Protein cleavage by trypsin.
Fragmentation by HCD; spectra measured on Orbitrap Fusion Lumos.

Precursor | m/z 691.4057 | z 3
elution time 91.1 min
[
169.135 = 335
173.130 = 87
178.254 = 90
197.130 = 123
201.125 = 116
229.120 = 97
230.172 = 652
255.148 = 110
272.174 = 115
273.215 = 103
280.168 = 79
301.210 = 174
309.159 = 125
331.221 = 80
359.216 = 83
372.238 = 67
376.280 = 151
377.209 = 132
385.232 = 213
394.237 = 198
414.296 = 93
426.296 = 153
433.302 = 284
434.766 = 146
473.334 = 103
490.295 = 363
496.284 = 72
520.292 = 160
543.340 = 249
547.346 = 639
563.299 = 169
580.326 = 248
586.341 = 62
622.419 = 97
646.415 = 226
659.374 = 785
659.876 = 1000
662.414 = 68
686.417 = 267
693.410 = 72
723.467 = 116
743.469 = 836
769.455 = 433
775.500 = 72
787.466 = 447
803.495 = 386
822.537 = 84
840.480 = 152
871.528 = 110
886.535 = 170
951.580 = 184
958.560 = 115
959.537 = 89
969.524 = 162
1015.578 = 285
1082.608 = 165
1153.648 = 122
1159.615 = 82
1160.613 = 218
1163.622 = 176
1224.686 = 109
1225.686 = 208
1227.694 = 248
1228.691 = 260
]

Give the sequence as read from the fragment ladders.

Precursor neutral mass is 2071.195 Da (m/z 691.4057, charge state 3+).

y ions in order from the C-terminus, measured from water plus a proton (19.018):
y1 376.280: +357.262 = K(+229.16)
y2 433.302: +57.022 = G
y3 547.346: +114.044 = N
y4 646.415: +99.069 = V
y5 743.469: +97.054 = P
y(n) 871.528: +128.059 = a mass that would fit Q, or A + G
y(n) 958.560: +87.032 = S
Whole peptide (MH+) minus the last y ion: 1113.64 = an unassigned stretch

b series, reading in from the N-terminus, initial value a proton (1.007):
b1 377.209: +376.202 = M(+15.99) with the terminal +229.16
b2 490.295: +113.086 = L/I
b4 686.417: +196.122 = a mass that would fit P + V
b5 787.466: +101.049 = T
b6 886.535: +99.069 = V
b7 1015.578: +129.043 = E

From b 1015.578, y 958.560 and the neutral mass: 99.07 = V

Putting the steps together: [+229.1629]-M[+15.9949]L<gap 196.122>TVEVS<gap 128.059>PVNGK[+229.1629]. This is not a full sequence. Read L as L or I.

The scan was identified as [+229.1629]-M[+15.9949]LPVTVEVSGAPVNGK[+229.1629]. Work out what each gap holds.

196.122 Da is PV, whose residues add up to 196.121.
128.059 Da is GA, whose residues add up to 128.059.
Whole peptide: calculated 2071.175 Da, measured 2071.195.

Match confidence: secure
Fragment matches: 743.469 [y5]; 230.172 [cleaved tag]; 547.346 [y3]; 787.466 [b5]; 769.455 [b5-H2O]; 490.295 [b2]; 1015.578 [b7]; 433.302 [y2]; 686.417 [b4]; 646.415 [y4]; 951.580 [b7-CH4SO]; 886.535 [b6]; 426.296 [b2-CH4SO]; 376.280 [y1]; 377.209 [b1]; 723.467 [b5-CH4SO]; 958.560 [y8]; 871.528 [y7]; 622.419 [b4-CH4SO]; 822.537 [b6-CH4SO]; 372.238 [y5^2]